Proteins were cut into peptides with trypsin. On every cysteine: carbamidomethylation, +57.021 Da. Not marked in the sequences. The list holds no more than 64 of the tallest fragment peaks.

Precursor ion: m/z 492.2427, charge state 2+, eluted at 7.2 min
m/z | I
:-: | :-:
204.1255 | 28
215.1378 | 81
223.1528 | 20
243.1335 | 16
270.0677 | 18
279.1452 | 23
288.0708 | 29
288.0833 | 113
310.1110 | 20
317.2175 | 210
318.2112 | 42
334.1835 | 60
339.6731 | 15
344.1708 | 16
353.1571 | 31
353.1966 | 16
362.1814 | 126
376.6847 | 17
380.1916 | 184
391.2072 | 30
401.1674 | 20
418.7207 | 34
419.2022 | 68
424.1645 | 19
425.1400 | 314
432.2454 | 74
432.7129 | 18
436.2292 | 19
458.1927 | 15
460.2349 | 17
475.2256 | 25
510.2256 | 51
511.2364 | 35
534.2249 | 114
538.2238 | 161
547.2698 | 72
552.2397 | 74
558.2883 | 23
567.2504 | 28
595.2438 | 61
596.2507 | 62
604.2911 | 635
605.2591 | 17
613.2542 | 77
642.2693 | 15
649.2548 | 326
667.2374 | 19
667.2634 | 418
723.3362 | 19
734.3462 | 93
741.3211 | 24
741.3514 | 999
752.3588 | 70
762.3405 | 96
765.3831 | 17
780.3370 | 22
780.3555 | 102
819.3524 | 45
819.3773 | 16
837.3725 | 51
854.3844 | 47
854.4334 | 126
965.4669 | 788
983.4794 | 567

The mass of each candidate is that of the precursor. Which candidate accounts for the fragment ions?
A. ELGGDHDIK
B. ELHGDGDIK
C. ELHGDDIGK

ELHGDDIGK (C).

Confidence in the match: 99%
Ion assignments:
ion	m/z
a2	215.1378
b2	243.1335
int. GDD	288.0833
int. HGD	310.1110
y3	317.2175
b3-H2O	362.1814
b3	380.1916
int. GDDI	401.1674
b4-H2O	419.2022
int. HGDD	425.1400
y4	432.2454
b5-H2O	534.2249
y5	547.2698
b5	552.2397
y6	604.2911
b6-H2O	649.2548
b6	667.2634
y7-H2O	723.3362
y7	741.3514
a7	752.3588
b7-H2O	762.3405
b7	780.3555
b8	837.3725
y8	854.4334
prec	983.4794